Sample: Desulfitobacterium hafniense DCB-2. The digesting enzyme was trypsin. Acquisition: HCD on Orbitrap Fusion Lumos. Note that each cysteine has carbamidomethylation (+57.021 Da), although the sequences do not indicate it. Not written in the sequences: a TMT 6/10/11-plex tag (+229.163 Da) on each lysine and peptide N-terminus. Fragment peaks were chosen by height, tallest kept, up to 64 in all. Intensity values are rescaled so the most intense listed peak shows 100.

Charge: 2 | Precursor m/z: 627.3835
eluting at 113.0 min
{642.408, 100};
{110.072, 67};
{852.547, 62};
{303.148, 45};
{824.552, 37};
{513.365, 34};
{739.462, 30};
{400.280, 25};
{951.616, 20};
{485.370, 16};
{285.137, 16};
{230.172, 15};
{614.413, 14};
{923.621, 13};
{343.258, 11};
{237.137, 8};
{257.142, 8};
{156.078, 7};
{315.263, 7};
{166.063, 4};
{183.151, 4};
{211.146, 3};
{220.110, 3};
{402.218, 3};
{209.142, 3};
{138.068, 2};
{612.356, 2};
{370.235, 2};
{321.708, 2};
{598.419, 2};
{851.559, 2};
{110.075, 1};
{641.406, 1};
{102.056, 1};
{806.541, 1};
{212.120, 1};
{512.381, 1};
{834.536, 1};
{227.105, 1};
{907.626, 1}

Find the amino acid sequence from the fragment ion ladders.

Neutral precursor mass: 1252.752 Da, from m/z 627.3835 at charge 2+.

Here is the y series, read from the C-terminus and starting from water plus a proton (19.018):
y2 303.148: +284.130 = perhaps F + H (order unknown)
y3 402.218: +99.070 = V
y5 612.356: +210.138 = perhaps L/I + P (order unknown)
MH+ - last y ion: 641.40 = a stretch that the mass alone does not identify

Beginning at a proton (1.007), read the b ions from the N-terminus:
b1 343.258: +342.251 = L/I with the terminal +229.16
b2 400.280: +57.022 = G
b3 513.365: +113.085 = L/I
b4 642.408: +129.043 = E
b5 739.462: +97.054 = P
b6 852.547: +113.085 = L/I
b7 951.616: +99.069 = V
MH+ less water exceeds the last b ion by 284.13, corresponding to perhaps F + H (order unknown)

These singly charged ions give only part of the sequence: LGLEPLV<gap 284.130>. L is written for L/I.

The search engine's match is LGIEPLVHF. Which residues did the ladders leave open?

284.130 = HF (calculated 284.127)
Calculated mass 1252.738 Da; observed 1252.752 Da.

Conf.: 0.99
Ion assignments: 102.056: E immonium, 110.072: H immonium, 183.151: PL-CO internal, 209.142: VH-CO internal, 211.146: PL internal, 227.105: EP internal, 230.172: cleaved tag, 237.137: VH internal, 285.137: y2-H2O, 303.148: y2, 315.263: a1, 343.258: b1, 400.280: b2, 402.218: y3, 485.370: a3, 513.365: b3, 612.356: y5, 614.413: a4, 642.408: b4, 739.462: b5, 824.552: a6, 834.536: b6-H2O, 852.547: b6, 923.621: a7, 951.616: b7